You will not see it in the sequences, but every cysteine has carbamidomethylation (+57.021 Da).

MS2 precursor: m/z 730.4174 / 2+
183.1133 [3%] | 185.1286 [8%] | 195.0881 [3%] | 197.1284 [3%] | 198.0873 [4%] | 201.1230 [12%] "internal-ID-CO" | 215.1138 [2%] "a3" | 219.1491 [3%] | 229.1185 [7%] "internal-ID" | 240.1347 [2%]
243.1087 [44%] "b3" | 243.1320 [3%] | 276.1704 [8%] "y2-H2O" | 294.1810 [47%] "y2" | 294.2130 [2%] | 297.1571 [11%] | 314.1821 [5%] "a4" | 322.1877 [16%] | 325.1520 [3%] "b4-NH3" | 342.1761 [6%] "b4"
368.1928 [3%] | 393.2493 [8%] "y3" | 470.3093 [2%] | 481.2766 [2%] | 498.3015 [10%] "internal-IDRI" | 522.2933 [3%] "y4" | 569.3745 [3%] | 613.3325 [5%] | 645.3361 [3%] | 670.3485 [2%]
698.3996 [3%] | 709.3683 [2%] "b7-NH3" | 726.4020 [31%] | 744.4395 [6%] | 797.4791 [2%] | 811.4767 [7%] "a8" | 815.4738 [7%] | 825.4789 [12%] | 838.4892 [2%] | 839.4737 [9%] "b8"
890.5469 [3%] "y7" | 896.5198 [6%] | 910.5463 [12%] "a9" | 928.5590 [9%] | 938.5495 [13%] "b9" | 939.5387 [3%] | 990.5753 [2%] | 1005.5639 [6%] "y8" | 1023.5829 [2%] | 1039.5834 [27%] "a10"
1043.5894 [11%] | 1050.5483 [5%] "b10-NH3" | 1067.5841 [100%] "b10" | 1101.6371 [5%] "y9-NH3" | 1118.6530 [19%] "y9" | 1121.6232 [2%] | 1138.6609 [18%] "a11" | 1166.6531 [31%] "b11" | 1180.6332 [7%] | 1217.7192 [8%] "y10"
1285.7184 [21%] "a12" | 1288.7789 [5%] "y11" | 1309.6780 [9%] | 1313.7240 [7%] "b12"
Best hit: GNAVIDRIVEVFK, 99%
Modifications: none; Elemental formula: C66H110N18O19; Theoretical neutral mass: 1458.8195 Da; Precursor mass error: +0.5 ppm; Explained intensity: 70%; Bonds covered: 10 of 12; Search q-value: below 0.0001; Source protein: Cyclic nucleotide-binding domain-containing protein (LMXM_13_0160, E9AP50); Taxon: Leishmania mexicana

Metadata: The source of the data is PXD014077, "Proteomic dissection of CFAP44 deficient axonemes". In terms of species, the sample is from Leishmania mexicana MHOM/GT/2001/U1103. Conditions of this sample: strain: MHOM/GT/2001/U1103 Cas9 T7; material: flagellar skeletons (axonemes) of promastigotes; genotype: parental (Cas9 T7); extract: detergent- and salt-insoluble flagellar skeleton fraction. Digestion: trypsin. The mass spectrometer used was Q Exactive, with HCD as the fragmentation method.